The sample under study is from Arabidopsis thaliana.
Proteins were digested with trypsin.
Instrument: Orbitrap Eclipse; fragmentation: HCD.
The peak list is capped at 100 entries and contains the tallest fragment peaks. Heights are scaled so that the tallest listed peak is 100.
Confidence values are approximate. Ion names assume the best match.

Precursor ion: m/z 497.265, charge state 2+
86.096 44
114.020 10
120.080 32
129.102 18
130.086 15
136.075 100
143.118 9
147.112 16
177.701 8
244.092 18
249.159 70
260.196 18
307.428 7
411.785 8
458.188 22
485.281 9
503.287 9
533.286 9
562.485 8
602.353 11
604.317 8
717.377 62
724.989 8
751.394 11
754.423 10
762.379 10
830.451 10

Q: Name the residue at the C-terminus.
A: Lysine (K).

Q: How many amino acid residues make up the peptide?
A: 8 residues long.

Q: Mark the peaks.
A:
  147.112 y1+
  260.196 y2+
  503.287 y4+
  602.353 y5+
  717.377 y6+
  830.451 y7+
  129.102 y1-H2O+
  130.086 y1-NH3+
  485.281 y4-H2O+
  249.159 a2+
  244.092 int(QD)
  458.188 int(DVQD)
  86.096 immonium L/I
  136.075 immonium Y

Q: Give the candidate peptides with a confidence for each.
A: YIDVQDIK - firm, 99%